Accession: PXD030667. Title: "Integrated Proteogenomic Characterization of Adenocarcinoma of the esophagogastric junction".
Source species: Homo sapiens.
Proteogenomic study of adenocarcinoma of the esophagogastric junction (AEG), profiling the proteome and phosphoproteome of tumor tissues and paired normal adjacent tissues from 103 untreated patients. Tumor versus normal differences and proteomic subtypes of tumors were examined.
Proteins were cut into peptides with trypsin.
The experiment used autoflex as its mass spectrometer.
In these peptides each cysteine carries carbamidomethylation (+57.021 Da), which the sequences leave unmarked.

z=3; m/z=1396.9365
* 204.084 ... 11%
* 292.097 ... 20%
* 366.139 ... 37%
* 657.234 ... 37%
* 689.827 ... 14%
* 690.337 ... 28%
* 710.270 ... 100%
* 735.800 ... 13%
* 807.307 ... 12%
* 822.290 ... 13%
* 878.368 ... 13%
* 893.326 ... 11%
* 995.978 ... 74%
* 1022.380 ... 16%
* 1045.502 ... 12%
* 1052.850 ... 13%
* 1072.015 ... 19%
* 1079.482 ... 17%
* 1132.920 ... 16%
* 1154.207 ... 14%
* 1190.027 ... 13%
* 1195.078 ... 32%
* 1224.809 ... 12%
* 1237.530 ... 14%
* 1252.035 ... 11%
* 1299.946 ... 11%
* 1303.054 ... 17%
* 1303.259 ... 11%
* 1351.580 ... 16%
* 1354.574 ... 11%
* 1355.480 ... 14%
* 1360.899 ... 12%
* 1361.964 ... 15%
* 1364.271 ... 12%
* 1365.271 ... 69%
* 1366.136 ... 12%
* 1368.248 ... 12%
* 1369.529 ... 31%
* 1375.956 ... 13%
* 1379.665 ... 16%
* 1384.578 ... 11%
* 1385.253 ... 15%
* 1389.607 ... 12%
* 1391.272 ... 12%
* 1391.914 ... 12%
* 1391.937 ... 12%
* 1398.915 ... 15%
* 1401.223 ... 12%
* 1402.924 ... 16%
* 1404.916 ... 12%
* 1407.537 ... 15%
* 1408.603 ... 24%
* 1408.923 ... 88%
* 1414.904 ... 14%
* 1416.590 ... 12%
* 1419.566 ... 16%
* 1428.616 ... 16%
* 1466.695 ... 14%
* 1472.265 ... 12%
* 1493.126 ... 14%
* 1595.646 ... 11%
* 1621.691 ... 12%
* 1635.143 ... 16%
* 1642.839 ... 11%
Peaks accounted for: 689.827 (y13++), 995.978 (y19++), 1045.502 (y20++ +V), 1466.695 (y28++), 710.270 (b7), 878.368 (b9 +PA), 1072.015 (y21-H2O++), 1364.271 (precursor-H3PO4+++), 1391.272 (precursor-NH3+++)
Likeliest peptide: HDSSAPDPAPDS[Phospho]ADEVMPEAVPEVASEPGLESASHPNVDR (low, 60%); or another sequence or form (low, 40%)
Precursor neutral mass: 4187.788 Da